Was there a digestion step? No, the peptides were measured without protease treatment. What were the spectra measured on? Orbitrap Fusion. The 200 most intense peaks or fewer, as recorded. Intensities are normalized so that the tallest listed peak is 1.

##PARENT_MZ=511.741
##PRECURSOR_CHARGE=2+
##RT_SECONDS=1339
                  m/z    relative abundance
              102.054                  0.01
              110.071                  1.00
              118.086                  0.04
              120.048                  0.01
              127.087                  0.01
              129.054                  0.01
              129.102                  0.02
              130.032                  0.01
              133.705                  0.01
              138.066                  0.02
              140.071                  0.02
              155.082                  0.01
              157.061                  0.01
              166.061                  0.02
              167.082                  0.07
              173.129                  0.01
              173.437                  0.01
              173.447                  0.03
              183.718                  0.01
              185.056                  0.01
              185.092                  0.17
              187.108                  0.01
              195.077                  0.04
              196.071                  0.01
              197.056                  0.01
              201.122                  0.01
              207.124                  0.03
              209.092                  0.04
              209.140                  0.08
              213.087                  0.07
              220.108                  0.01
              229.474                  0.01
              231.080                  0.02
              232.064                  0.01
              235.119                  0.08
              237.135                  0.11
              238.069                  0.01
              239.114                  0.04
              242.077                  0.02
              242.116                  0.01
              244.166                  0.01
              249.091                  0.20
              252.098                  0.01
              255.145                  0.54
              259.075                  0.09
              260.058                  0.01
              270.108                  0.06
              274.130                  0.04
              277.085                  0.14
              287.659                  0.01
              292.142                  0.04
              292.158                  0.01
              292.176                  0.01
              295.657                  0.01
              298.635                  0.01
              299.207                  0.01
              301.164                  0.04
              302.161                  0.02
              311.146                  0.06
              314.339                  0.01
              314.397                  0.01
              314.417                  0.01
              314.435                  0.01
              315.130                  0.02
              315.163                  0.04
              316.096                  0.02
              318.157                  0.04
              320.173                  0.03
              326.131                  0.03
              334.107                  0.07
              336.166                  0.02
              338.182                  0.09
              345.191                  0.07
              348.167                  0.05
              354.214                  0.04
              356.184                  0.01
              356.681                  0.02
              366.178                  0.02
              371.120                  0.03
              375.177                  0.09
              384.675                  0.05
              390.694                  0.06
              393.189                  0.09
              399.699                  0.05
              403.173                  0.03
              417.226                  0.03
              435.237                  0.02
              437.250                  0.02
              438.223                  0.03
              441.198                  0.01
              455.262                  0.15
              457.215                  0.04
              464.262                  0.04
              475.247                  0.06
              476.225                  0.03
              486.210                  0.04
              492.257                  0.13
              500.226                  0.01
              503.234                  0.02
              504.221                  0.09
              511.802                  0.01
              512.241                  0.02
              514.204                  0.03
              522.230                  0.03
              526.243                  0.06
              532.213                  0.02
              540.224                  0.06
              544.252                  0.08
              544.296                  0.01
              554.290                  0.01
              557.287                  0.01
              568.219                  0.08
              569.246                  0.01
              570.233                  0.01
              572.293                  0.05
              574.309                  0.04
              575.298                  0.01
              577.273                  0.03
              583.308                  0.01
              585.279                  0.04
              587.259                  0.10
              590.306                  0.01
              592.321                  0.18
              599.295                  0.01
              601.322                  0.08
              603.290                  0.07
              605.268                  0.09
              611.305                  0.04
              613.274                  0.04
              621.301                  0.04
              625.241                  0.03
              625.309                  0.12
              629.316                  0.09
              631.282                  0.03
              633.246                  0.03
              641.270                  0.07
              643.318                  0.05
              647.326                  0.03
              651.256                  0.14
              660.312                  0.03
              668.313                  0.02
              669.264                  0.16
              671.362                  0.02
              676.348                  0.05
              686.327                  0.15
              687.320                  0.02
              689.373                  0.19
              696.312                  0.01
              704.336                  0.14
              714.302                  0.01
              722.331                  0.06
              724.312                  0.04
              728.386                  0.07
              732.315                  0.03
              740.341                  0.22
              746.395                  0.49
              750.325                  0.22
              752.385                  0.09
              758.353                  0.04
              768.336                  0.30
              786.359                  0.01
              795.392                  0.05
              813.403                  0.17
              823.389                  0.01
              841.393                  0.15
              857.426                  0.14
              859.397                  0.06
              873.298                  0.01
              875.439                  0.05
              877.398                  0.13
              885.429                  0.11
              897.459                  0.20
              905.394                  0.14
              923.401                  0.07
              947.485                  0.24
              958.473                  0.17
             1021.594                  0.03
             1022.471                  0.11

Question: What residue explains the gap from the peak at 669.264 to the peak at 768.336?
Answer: The distance between the peaks is 99.072, which fits the residue mass of valine (V), 99.068.

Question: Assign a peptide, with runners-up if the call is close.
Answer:
  M[+15.9949]EGPHTVHV (0.99)

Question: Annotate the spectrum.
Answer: immonium E (102.054); immonium H (110.071); y1 (118.086); a1 (120.048); GP-CO internal (127.087); GP internal (155.082); TV-CO internal (173.129); TV internal (201.122); PH-CO internal (207.124); b2-CH4SO (213.087); PH internal (235.119); y2-H2O (237.135); HT internal (239.114); a2 (249.091); y2 (255.145); b2-H2O (259.075); b3-CH4SO (270.108); b2 (277.085); y5-H2O^2+ (287.659); GPH internal (292.142); b3-H2O (316.096); PHT-H2O internal (318.157); HTV-H2O internal (320.173); b6-H2O^2+ (326.131); b3 (334.107); PHT internal (336.166); HTV internal (338.182); y6^2+ (345.191); y3 (354.214); b7^2+ (384.675); GPHT internal (393.189); PHTV internal (435.237); y4-H2O (437.250); y8^2+ (438.223); y4 (455.262); b5-CH4SO (504.221); a5 (540.224); b5 (568.219); PHTVH internal (572.293); y5-H2O (574.309); y5 (592.321); b6-CH4SO (605.268); a6 (641.270); b6-H2O (651.256); b6 (669.264); y6-H2O (671.362); y6 (689.373); b7-CH4SO (704.336); y7-H2O (728.386); a7 (740.341); y7 (746.395); b7-H2O (750.325); b7 (768.336); b8-CH4SO (841.393); y8-H2O (857.426); y8 (875.439); a8 (877.398); b8 (905.394); p (1022.471)

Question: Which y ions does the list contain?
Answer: y1, y2, y3, y4, y5, y6, y7 and y8.

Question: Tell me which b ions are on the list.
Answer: b2, b3, b5, b6, b7 and b8.